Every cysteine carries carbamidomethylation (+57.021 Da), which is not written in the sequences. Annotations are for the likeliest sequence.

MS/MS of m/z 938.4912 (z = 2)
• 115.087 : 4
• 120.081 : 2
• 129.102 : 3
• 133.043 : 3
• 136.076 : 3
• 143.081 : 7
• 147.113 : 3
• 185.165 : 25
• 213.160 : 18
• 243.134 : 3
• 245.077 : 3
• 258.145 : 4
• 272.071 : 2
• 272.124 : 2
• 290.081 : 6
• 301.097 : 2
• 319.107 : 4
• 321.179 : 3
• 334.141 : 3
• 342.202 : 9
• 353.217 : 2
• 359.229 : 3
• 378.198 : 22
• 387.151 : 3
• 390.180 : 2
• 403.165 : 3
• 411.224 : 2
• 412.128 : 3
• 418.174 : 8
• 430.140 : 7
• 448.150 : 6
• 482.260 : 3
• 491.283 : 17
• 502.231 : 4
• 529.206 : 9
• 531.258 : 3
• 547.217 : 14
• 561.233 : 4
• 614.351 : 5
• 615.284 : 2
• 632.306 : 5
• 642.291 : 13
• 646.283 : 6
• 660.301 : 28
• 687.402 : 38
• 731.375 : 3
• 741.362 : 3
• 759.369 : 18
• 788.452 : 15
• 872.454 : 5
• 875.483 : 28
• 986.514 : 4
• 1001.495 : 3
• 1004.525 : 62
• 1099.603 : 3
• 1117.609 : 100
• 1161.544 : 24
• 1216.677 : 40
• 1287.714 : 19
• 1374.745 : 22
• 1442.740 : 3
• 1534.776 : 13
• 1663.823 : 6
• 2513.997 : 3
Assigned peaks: 147.113 [y1], 321.179 [y3], 378.198 [y4], 491.283 [y5], 687.402 [y7], 788.452 [y8], 875.483 [y9], 1004.525 [y10], 1117.609 [y11], 1216.677 [y12], 1287.714 [y13], 1374.745 [y14], 1534.776 [y15], 1663.823 [y16], 213.160 [b2], 342.202 [b3], 502.231 [b4], 660.301 [b6], 759.369 [b7], 872.454 [b8], 1001.495 [b9], 129.102 [y1-18], 986.514 [y10-18], 1099.603 [y11-18], 642.291 [b6-18], 741.362 [b7-18], 185.165 [a2], 632.306 [a6], 731.375 [a7], 243.134 [int IE], 258.145 [int SAV], 272.071 [int EC-18], 290.081 [int EC], 301.097 [int CSA-18], 319.107 [int CSA], 403.165 [int IEC], 418.174 [int CSAV], 448.150 [int ECSA], 133.043 [imm. C(cam)]
First choice: VIECSAVIESTPVIGSSK
Estimated probability: 0.99
Modified residues: only the fixed ones
Monoisotopic mass: 1874.9659 Da
Backbone bonds with an ion: 14 of 17
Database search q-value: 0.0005

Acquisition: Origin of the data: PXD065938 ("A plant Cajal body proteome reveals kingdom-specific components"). The sample comes from Nicotiana benthamiana. Sample conditions: material: leaf nuclear fractions and isolated Cajal bodies; extract: fluorescence-activated sorted nuclei and particles, crosslink reversed; method: label-free, Orbitrap Exploris 480, top20 HCD; pooled peak list. Digest: trypsin. These are deconvoluted peaks, so an ion of higher charge, the precursor included, can appear at its 1+ m/z.